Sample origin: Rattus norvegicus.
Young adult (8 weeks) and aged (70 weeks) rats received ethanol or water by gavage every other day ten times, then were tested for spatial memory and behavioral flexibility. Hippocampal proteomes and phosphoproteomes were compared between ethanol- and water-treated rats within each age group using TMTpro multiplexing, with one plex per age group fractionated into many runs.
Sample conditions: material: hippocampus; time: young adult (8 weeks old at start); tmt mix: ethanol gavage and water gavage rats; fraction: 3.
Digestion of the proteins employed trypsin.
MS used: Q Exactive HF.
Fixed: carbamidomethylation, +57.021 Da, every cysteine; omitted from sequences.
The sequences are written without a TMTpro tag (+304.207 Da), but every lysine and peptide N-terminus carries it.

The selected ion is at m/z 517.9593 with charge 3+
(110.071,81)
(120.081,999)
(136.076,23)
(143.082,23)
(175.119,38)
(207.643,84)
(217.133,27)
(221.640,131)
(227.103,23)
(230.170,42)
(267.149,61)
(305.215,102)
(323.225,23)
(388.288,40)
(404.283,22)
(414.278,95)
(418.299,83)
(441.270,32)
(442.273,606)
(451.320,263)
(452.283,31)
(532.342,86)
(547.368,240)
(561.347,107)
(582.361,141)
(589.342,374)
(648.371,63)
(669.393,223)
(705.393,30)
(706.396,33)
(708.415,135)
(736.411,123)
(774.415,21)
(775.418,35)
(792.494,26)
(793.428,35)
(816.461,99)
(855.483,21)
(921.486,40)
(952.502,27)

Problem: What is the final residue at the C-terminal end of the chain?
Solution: The residue is lysine (K).

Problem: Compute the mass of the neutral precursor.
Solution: The neutral mass is 1550.856 Da, from (m/z − 1.00728) × 3.

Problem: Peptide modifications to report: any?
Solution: Modifications to report: none.

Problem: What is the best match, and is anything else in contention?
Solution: HFFFSMK, 99%

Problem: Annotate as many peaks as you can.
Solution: H immonium at 110.071 | F immonium at 120.081 | b(1)++ at 221.640 | tag ion at 305.215 | a(1) at 414.278 | b(1) at 442.273 | y(1) at 451.320 | a(2) at 561.347 | y(2) at 582.361 | b(2) at 589.342 | y(3) at 669.393 | a(3) at 708.415 | b(3) at 736.411 | y(4) at 816.461 | b(5)-H2O at 952.502

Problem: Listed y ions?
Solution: y1, y2, y3 and y4.

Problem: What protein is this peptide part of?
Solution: Rho guanine nucleotide exchange factor 28 (Arhgef28, P0C6P5), residues 905 to 911.

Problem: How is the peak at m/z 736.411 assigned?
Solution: The signal at m/z 736.411 is annotated b(3): the first 3 residues (HFF), charge 1+.